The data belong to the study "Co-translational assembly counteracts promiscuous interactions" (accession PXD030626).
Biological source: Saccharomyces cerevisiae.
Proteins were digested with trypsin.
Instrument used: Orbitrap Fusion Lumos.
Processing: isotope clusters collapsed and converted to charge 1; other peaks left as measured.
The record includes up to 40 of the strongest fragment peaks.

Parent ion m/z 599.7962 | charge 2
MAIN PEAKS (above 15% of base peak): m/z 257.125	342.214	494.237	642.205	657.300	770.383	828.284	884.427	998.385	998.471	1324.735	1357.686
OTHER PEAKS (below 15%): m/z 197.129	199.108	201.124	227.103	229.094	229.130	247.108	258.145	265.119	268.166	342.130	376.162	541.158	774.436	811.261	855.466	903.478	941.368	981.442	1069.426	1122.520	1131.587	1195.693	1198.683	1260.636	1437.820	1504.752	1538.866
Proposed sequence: SINNLYTW(+31.99)R (0.90)
Formula: C53H79N15O17; Mass error: +0.0 ppm; Explained intensity: 28%; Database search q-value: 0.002; From protein: Nucleoporin NUP159 (NUP159, P40477); Protein positions: 1254-1262; Taxon: Saccharomyces cerevisiae; Measured neutral mass: 1197.578 Da
Interpreted peaks:
- y4, 657.30
- y7, 998.47
- y5, 770.38
- y3, 494.24
- y6, 884.43
- y7-NH3, 981.44
- b2, 201.12
- y2-NH3, 376.16